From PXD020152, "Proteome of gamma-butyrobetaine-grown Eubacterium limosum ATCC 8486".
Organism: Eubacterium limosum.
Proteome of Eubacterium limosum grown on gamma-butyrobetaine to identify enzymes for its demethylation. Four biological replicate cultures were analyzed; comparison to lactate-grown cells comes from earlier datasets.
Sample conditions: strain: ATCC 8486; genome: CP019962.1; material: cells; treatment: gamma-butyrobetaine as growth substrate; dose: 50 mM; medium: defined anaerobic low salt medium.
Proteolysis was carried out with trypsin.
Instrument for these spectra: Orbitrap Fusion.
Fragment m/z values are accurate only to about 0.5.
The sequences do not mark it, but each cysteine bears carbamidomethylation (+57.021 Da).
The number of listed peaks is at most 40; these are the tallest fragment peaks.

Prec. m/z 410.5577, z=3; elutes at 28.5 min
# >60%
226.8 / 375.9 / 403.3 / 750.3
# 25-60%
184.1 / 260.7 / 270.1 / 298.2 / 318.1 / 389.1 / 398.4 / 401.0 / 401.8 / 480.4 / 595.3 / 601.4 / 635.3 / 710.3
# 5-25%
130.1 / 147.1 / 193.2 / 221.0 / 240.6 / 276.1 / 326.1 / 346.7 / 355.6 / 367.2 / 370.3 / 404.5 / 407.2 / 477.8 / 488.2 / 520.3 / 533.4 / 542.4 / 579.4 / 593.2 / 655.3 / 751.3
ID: RLPIDDIMEK, very strong
Mods: none; Formula: C53H92N14O17S; Monoisotopic mass: 1228.6486 Da; Precursor error: +2.2 ppm; Matched intensity: 62%; Bond coverage: 8 of 9
Identified fragments: {"y1-NH3": 130.1, "y1": 147.1, "b3++": 184.1, "b4++": 240.6, "y4++": 260.7, "b2": 270.1, "y2": 276.1, "b5++": 298.2, "y5++": 318.1, "b6-H2O++": 346.7, "b6++": 355.6, "y6++": 375.9, "y3-H2O": 389.1, "b7-H2O++": 403.3, "y3": 407.2, "b8++": 477.8, "b4": 480.4, "y4": 520.3, "b9-H2O++": 533.4, "b9++": 542.4, "b5": 595.3, "y5": 635.3, "b6": 710.3, "y6": 750.3, "y6 iso1": 751.3}